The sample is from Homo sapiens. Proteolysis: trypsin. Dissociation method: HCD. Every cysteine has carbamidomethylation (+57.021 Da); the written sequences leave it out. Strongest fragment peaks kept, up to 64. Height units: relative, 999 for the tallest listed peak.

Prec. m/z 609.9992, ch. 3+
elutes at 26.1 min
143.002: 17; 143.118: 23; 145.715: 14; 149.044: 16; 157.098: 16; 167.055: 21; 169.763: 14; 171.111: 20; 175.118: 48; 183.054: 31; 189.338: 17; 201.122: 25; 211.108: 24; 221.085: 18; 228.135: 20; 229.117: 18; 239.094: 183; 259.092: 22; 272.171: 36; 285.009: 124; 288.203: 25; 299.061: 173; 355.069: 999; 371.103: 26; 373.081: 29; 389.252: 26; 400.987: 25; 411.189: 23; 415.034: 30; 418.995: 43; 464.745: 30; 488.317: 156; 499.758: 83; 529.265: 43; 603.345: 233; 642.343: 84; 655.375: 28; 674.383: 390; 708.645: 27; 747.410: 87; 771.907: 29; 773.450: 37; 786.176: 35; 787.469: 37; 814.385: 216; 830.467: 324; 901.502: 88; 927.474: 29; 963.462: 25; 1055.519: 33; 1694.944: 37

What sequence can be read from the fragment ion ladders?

The precursor has m/z 609.9992 and charge 3+, which gives a neutral mass of 1826.976 Da.

With water plus a proton (19.018) as the starting point, the y ladder from the C-terminus reads:
y1 175.118: +156.100 = R
y2 288.203: +113.085 = L/I
y3 389.252: +101.049 = T
y4 488.317: +99.065 = V
y5 603.345: +115.028 = D
y6 674.383: +71.038 = A
y7 773.450: +99.067 = V
y8 830.467: +57.017 = G
y9 901.502: +71.035 = A
From the final y ion to the full peptide (MH+): 926.48 = unidentified residues

b ions: N-terminus first, starting mass one proton (1.007):
b? 529.265: +528.258 = unidentified residues
b? 642.343: +113.078 = L/I
b? 814.385: +172.042 = a mass that would fit D + G
b? 927.474: +113.089 = L/I
b? 1055.519: +128.045 = a mass that would fit Q, or A + G

These steps get as far as [gap 528.258]L[gap 172.042]LAGVADVTLR, leaving the gaps open. Read L as L or I.

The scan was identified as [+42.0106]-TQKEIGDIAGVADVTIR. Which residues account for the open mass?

528.258: [+42.0106]-TQKE, 528.254 by calculation
172.042: GD, 172.048 by calculation
Calculated mass 1826.974 Da; observed 1826.976 Da.

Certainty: very high
Assignments: IG-CO internal (143.12) | GV internal (157.10) | IG internal (171.11) | y1+ (175.12) | VT internal (201.12) | AGV internal (228.14) | DI internal (229.12) | y2+ (288.20) | y3+ (389.25) | y4+ (488.32) | b9++ (499.76) | b4+ (529.27) | y5+ (603.35) | b5+ (642.34) | y6+ (674.38) | y7+ (773.45) | b7+ (814.39) | y8+ (830.47) | y9+ (901.50) | b8+ (927.47) | b10+ (1055.52)